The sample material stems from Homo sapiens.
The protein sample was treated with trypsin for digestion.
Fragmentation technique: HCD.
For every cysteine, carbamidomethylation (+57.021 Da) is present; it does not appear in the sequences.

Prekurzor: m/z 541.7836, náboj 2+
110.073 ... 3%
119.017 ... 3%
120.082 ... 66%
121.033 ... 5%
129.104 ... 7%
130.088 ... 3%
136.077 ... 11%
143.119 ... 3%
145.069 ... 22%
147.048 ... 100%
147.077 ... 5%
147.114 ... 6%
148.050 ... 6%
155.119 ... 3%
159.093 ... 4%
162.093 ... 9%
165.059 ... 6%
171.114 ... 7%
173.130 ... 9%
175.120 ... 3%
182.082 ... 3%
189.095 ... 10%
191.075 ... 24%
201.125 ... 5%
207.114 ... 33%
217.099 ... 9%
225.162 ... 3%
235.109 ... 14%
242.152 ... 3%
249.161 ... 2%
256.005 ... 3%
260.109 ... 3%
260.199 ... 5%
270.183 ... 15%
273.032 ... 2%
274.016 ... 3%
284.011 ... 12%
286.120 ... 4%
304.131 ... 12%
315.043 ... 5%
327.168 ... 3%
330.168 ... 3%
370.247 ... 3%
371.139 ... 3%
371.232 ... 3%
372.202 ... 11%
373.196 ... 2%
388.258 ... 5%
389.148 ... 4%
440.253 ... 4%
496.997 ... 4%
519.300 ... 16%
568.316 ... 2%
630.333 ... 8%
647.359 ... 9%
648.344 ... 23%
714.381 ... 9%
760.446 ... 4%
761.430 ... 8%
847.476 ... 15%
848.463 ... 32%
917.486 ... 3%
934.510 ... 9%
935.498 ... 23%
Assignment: FSSIQ(deam)MQLK 99%
Modified residues: deamidation on Q5; Formula: C48H79N11O15S; Precursor error: +4.5 ppm; Bonds covered: 8 of 8; Neutral mass: 1081.553 Da; Order not fixed by the main ion series: none
Interpreted peaks: imm. F (120.082); a2 (207.114); y7 (848.463); y5 (648.344); y8 (935.498); y4 (519.300); b2 (235.109); b3-18 (304.131); b2-18 (217.099); int. SI-28 (173.130); y6 (761.430); y1-18 (129.104); y1 (147.114); y2 (260.199); y3 (388.258); int. SI (201.125); int. MQ (260.109); int. QL (242.152); y3-17 (371.232); y1-17 (130.088); y3-18 (370.247); int. SIQ(deam) (330.168); y8-18 (917.486); int. MQL (373.196)